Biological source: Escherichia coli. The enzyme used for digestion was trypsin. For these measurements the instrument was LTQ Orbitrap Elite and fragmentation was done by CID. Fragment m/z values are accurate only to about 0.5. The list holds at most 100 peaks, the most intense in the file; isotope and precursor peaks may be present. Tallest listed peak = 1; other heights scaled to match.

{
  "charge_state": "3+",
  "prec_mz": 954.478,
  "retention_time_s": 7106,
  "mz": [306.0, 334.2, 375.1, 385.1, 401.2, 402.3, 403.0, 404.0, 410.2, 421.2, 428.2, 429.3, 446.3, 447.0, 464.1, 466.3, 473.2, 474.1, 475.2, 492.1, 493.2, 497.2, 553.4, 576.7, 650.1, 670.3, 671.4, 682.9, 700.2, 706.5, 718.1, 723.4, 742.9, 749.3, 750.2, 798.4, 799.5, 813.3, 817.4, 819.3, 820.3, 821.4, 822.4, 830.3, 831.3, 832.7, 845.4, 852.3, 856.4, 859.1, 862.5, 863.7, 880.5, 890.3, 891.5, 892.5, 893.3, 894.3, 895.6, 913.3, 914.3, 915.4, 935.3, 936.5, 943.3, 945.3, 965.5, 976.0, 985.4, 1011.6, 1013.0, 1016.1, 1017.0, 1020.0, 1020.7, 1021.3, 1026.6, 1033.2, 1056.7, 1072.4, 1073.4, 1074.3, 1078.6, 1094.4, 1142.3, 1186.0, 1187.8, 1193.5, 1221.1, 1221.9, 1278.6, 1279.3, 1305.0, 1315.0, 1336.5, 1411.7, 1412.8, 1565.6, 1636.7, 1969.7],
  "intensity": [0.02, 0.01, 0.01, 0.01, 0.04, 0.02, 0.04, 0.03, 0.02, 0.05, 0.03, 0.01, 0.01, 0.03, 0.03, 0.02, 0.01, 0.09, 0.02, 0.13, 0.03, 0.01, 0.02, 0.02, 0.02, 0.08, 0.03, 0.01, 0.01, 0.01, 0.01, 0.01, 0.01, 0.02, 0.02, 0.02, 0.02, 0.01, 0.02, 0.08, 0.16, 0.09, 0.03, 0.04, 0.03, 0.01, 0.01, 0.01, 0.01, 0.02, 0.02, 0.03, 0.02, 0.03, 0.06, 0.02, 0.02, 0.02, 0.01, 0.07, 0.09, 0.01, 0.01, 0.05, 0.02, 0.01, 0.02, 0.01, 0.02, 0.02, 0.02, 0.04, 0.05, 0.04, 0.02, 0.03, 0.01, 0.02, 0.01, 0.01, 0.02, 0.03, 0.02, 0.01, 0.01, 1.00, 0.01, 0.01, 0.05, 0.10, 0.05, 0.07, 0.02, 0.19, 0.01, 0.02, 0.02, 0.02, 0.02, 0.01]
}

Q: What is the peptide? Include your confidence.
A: SM(+15.99)ADAPEIDGAVYLNGETNVKPGDILR
Certainty: 0.99

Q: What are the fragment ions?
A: 306.0 -> b3, 401.2 -> y3, 402.3 -> y3 iso1, 403.0 -> b4-H2O, 421.2 -> b4, 474.1 -> b5-H2O, 475.2 -> b5-H2O iso1, 492.1 -> b5, 493.2 -> b5 iso1, 670.3 -> y6, 671.4 -> y6 iso1, 831.3 -> b8, 1016.1 -> y19^2, 1074.3 -> b11, 1186.0 -> y22^2, 1221.1 -> y23^2, 1221.9 -> b24-H2O^2, 1336.5 -> b13

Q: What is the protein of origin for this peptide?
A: Ribosomal protein uS12 methylthiotransferase RimO (rimO, P0AEI5), residues 399 to 425.